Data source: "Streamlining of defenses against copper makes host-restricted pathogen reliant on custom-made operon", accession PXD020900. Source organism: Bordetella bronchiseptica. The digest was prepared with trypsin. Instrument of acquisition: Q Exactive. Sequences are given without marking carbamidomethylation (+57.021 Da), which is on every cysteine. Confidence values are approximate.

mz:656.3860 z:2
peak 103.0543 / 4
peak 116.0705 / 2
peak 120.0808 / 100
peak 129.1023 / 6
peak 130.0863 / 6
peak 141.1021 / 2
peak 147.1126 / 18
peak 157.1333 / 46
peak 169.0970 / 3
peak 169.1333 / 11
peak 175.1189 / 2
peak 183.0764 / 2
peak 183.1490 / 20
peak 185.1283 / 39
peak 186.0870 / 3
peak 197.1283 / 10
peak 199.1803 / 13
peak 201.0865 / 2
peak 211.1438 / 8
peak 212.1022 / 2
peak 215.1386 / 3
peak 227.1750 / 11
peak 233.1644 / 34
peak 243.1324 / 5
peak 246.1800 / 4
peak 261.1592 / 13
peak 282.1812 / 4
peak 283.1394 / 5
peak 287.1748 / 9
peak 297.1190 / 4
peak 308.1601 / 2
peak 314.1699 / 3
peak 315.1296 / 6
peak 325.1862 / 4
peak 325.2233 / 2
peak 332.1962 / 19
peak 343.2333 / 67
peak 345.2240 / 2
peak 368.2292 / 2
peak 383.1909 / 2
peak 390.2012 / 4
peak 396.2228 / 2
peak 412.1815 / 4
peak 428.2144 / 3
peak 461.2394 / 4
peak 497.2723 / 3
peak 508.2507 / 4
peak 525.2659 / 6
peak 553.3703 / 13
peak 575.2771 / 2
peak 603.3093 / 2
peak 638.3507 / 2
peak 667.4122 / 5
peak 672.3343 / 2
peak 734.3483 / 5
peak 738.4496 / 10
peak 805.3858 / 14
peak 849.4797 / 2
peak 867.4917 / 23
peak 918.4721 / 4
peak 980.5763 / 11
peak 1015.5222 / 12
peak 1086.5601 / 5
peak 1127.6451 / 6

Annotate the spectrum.
* 147.1126 = y_1
* 246.1800 = y_2
* 343.2333 = y_3
* 553.3703 = y_5
* 667.4122 = y_6
* 738.4496 = y_7
* 867.4917 = y_8
* 980.5763 = y_9
* 1127.6451 = y_10
* 185.1283 = b_2
* 332.1962 = b_3
* 129.1023 = y_1-H2O
* 130.0863 = y_1-NH3
* 325.2233 = y_3-H2O
* 849.4797 = y_8-H2O
* 157.1333 = a_2
* 169.1333 = internal PV-CO
* 183.0764 = internal EA-H2O
* 183.1490 = internal PI-CO
* 186.0870 = internal AN
* 197.1283 = internal PV
* 201.0865 = internal EA
* 211.1438 = internal PI
* 212.1022 = internal NP
* 215.1386 = internal IE-CO
* 233.1644 = internal LF-CO
* 243.1324 = internal IE
* 261.1592 = internal LF
* 283.1394 = internal ANP
* 297.1190 = internal EAN-H2O
* 314.1699 = internal IEA
* 315.1296 = internal EAN
* 325.1862 = internal NPI
* 390.2012 = internal FIE
* 396.2228 = internal ANPI
* 412.1815 = internal EANP
* 428.2144 = internal IEAN
* 461.2394 = internal FIEA
* 120.0808 = imm F

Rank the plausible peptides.
ALFIEANPIPVK [99%]
Further peaks fit a co-eluting peptide: LLAPIAMEEGLR (2+, m/z 656.87): y_1 175.1189, b_2 227.1750, y_3 345.2240, y_5 603.3093, y_6 734.3483, y_7 805.3858, y_8 918.4721, y_9 1015.5222, y_10 1086.5601